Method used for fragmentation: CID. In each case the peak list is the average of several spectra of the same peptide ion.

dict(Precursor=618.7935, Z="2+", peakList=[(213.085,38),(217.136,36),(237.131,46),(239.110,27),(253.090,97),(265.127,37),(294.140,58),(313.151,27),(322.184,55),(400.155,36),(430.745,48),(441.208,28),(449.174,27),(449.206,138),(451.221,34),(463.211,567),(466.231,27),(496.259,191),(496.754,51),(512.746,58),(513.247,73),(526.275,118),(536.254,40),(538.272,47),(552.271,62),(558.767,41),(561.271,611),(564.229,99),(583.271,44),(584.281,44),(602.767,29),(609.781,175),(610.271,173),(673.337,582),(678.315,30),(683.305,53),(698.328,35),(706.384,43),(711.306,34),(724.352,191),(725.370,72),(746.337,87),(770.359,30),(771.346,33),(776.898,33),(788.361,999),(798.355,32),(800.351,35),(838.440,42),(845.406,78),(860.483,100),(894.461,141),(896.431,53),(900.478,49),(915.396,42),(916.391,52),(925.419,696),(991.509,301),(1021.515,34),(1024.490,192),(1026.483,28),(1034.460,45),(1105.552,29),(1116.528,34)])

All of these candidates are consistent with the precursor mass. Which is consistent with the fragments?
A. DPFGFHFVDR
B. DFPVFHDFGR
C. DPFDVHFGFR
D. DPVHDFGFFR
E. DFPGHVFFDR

Option D, DPVHDFGFFR. Matching b and y ions: 6 for A, 1 for B, 8 for C, 14 for D and 3 for E.

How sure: 99%
Peak assignments:
* 322.18 = y(2)
* 526.28 = y(4)
* 673.34 = y(5)
* 788.36 = y(6)
* 925.42 = y(7)
* 463.21 = y(7) 2+
* 1024.49 = y(8)
* 512.75 = y(8) 2+
* 561.27 = y(9) 2+
* 213.09 = b(2)
* 449.21 = b(4)
* 564.23 = b(5)
* 711.31 = b(6)
* 915.40 = b(8)
* 770.36 = y(6)-H2O
* 771.35 = y(6)-NH3
* 552.27 = y(9)-H2O 2+
* 294.14 = b(3)-H2O
* 683.31 = a(6)
* 609.78 = p-H2O 2+
* 610.27 = p-NH3 2+
* 237.13 = internal VH
* 253.09 = internal HD
* 400.16 = internal HDF
* 513.25 = y(8) 2+ iso1